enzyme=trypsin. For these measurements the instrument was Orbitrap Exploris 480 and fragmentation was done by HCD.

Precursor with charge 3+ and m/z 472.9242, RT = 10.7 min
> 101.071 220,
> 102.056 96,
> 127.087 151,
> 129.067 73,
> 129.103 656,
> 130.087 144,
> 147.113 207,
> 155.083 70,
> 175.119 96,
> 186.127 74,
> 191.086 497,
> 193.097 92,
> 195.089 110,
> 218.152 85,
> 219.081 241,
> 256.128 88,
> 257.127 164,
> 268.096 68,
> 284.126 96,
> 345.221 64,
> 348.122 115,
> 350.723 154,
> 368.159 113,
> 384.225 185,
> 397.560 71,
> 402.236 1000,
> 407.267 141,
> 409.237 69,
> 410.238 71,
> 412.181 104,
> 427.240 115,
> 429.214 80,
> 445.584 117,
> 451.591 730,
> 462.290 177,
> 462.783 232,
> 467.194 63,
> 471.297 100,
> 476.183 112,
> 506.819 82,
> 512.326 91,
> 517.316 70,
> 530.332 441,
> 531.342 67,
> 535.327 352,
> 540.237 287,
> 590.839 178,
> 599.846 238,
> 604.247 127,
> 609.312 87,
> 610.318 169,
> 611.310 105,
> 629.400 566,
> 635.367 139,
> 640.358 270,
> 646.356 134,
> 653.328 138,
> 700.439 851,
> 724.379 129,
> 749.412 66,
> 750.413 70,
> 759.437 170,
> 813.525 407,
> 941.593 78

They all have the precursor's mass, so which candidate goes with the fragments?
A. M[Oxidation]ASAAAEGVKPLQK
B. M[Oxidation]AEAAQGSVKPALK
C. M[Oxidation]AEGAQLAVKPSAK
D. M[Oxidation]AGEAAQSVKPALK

Result: C, M[Oxidation]AEGAQLAVKPSAK.

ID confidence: 99%
Assigned peaks:
- 101.071: Q immonium
- 102.056: E immonium
- 129.067: internal GA
- 129.103: y1-H2O
- 130.087: y1-NH3
- 147.113: y1
- 155.083: b2-CH4SO
- 191.086: a2
- 218.152: y2
- 219.081: b2
- 256.128: internal PSA
- 257.127: internal GAQ
- 284.126: b3-CH4SO
- 348.122: b3
- 350.723: y7^2+
- 384.225: y4-H2O
- 402.236: y4
- 407.267: y8^2+
- 451.591: parent-CH4SO^3+
- 462.290: y9-H2O^2+
- 462.783: y9-NH3^2+
- 471.297: y9^2+
- 476.183: b5
- 506.819: y10^2+
- 512.326: y5-H2O
- 530.332: y5
- 535.327: y11^2+
- 590.839: y12-H2O^2+
- 599.846: y12^2+
- 604.247: b6
- 629.400: y6
- 635.367: y13^2+
- 653.328: b7-CH4SO
- 700.439: y7
- 813.525: y8
- 941.593: y9